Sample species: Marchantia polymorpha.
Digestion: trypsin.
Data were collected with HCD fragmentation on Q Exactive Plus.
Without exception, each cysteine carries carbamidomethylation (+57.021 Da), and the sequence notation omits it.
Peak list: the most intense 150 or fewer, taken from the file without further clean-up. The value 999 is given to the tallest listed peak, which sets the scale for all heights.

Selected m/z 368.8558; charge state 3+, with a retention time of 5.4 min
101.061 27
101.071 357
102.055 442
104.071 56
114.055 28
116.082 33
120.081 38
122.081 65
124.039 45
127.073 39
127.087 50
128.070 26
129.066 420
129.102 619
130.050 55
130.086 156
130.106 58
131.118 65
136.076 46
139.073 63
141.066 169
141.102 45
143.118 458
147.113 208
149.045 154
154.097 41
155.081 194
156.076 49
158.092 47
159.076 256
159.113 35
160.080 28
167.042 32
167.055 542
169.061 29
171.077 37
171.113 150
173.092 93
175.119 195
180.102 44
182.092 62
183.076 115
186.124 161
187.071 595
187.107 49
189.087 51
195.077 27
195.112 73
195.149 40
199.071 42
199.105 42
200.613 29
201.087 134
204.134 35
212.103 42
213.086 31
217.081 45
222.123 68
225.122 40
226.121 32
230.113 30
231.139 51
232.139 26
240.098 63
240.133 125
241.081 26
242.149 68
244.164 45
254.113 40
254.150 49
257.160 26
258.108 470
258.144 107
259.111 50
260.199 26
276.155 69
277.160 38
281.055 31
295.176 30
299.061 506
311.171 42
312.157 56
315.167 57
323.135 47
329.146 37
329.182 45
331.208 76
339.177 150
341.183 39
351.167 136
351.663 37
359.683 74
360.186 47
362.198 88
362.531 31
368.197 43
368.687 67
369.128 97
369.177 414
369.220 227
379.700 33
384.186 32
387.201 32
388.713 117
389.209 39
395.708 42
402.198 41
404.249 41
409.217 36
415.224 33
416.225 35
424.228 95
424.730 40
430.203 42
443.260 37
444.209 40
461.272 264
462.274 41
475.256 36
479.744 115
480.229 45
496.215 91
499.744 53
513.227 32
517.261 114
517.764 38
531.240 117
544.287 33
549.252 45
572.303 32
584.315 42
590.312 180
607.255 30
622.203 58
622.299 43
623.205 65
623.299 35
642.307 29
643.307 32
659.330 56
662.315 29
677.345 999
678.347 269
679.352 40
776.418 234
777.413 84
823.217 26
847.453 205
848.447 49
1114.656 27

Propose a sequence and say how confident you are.
AGEAVSEGKEK
Chance of being right: 99%

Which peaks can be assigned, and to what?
{"101.071": "a2", "102.055": "E immonium", "129.066": "b2", "129.102": "y1-H2O", "130.086": "y1-NH3", "130.106": "y1-H2O isotope", "147.113": "y1", "230.113": "a3", "231.139": "y4++", "240.098": "b3-H2O", "258.108": "b3", "258.144": "y2-H2O", "259.111": "b3 isotope", "276.155": "y2", "315.167": "internal-EGK", "329.146": "b4", "339.177": "y6++", "379.700": "y7-H2O++", "388.713": "y7++", "402.198": "internal-SEGK", "404.249": "y3", "415.224": "y8-H2O++", "424.228": "y8++", "424.730": "y8++ isotope", "443.260": "y4-H2O", "444.209": "internal-EGKE", "461.272": "y4", "462.274": "y4 isotope", "479.744": "y9-H2O++", "517.261": "y10++", "517.764": "y10++ isotope", "572.303": "y5-H2O", "590.312": "y5", "659.330": "y6-H2O", "677.345": "y6", "678.347": "y6 isotope", "679.352": "y6 2nd isotope", "776.418": "y7", "847.453": "y8"}

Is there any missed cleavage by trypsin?
Yes: after K9 (1 in all).